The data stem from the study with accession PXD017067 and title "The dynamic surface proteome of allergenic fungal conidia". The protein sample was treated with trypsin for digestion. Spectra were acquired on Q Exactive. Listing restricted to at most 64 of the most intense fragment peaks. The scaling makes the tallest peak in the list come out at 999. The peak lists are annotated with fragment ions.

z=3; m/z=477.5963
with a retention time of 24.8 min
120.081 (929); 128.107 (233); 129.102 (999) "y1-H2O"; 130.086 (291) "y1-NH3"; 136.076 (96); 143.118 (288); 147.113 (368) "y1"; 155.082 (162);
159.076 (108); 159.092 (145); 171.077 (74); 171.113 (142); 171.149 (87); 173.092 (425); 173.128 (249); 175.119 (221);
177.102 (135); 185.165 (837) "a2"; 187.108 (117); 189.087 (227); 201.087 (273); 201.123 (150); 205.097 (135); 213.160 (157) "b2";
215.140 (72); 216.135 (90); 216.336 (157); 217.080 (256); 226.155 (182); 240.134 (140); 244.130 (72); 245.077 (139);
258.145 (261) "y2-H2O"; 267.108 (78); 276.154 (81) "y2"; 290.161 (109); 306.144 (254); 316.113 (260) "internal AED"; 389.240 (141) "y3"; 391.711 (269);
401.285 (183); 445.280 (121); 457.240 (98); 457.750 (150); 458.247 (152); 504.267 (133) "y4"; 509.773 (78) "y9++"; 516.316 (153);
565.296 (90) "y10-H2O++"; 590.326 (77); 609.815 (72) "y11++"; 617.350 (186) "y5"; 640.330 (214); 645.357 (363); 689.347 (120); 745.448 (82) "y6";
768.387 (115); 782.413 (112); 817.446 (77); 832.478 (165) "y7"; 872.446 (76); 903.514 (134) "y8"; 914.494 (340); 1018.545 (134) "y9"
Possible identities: {"LVAEDASKLDLEK": "99%"}
Formula: C62H107N15O23 | Precursor error: +0.5 ppm | Intensity explained: 35% | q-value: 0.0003 | Stretches of unproven order: L1-V2, A3-E4